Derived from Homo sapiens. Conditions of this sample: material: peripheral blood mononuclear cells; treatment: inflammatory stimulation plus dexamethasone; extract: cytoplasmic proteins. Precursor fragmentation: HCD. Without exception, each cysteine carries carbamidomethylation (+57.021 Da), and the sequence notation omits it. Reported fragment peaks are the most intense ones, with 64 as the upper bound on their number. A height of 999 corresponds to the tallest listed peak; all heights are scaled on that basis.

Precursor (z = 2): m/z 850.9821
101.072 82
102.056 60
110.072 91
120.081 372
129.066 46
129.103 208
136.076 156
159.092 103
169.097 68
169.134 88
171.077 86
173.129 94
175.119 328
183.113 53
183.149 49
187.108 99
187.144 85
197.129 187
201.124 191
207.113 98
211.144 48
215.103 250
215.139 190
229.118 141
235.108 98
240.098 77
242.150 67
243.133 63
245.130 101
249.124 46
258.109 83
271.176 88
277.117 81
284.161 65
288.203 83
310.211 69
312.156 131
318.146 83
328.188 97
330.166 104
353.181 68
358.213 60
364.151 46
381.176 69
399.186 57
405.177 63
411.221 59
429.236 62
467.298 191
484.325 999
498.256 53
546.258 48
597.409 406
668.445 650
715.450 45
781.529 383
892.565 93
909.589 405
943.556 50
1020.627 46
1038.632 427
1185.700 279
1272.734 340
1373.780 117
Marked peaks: 175.119 (y1 +R) | 288.203 (y2 +L) | 484.325 (y4 +PV) | 597.409 (y5 +L) | 668.445 (y6 +A) | 781.529 (y7 +L) | 909.589 (y8 +Q) | 1038.632 (y9 +E) | 1185.700 (y10 +F) | 1272.734 (y11 +S) | 1373.780 (y12 +T) | 215.103 (b2 +VD) | 328.188 (b3 +L) | 429.236 (b4 +T) | 271.176 (y2-17) | 467.298 (y4-17) | 892.565 (y8-17) | 1020.627 (y9-18) | 411.221 (b4-18) | 498.256 (b5-18) | 187.108 (a2) | 169.134 (PV-28 internal) | 183.149 (LP-28 internal) | 187.144 (LT-28 internal) | 197.129 (PV internal) | 201.124 (DL-28 internal) | 207.113 (SF-28 internal) | 211.144 (LP internal) | 215.139 (LT internal) | 229.118 (DL internal) | 235.108 (SF internal) | 240.098 (EQ-18 internal) | 242.150 (QL internal) | 249.124 (FE-28 internal) | 258.109 (EQ internal) | 277.117 (FE internal) | 310.211 (LPV internal) | 312.156 (DLT-18 internal) | 330.166 (DLT internal) | 364.151 (SFE internal) | 405.177 (FEQ internal) | 101.072 (imm(Q)) | 102.056 (imm(E)) | 120.081 (imm(F))
Top hit: VDLTSFEQLALPVLR [0.99]
Calculated mass: 1699.9509 Da | Precursor error: -0.7 ppm | Intensity explained: 83% | Bond coverage: 12 of 14 | Taxon: Homo sapiens | Order not shown by the fragments: V1-D2, P12-V13